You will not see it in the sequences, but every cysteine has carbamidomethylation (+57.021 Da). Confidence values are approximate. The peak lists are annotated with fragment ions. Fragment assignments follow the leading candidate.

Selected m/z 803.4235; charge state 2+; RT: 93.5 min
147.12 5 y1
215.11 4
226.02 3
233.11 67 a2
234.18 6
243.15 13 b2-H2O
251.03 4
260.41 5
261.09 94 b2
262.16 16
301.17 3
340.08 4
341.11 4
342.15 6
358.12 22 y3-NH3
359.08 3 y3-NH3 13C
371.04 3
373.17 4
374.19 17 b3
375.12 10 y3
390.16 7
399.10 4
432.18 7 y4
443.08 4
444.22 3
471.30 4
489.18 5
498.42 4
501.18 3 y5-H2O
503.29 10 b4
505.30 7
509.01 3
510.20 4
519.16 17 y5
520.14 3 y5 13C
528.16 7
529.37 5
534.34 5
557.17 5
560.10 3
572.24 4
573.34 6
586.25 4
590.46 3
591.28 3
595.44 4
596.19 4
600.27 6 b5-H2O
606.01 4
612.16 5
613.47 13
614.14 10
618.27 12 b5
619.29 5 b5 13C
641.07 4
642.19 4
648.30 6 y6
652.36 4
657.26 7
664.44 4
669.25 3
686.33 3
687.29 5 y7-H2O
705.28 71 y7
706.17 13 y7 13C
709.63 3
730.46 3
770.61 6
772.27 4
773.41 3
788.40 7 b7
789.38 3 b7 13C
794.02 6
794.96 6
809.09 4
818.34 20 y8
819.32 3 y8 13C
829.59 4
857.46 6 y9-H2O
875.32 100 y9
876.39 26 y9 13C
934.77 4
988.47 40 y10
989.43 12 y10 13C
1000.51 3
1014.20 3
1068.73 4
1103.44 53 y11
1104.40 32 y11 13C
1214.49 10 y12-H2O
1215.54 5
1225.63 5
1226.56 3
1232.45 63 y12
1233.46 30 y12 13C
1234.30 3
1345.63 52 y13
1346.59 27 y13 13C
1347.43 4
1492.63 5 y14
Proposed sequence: LFLEDLGIGESGLDK [confident]
Theoretical neutral mass: 1604.8298 Da | Error: +1.7 ppm | Share of listed intensity explained: 75% | Backbone bonds with an ion: 13 of 14 | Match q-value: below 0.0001 | Protein match: Ribosome-binding ATPase YchF (ychF, D6GR42) | Residues the ladder does not order: L13-D14

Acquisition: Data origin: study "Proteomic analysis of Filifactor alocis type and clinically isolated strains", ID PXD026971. Species sampled: Filifactor alocis. Conditions of this sample: material: cells; medium: fastidious anaerobe agar; time: 3 days; extract: tryptic digest (PreOmics iST). enzyme=trypsin. The peptide ions were fragmented by HCD; the mass spectrometer was Orbitrap Fusion. Fragment masses are of low resolution, good to about 0.5 m/z.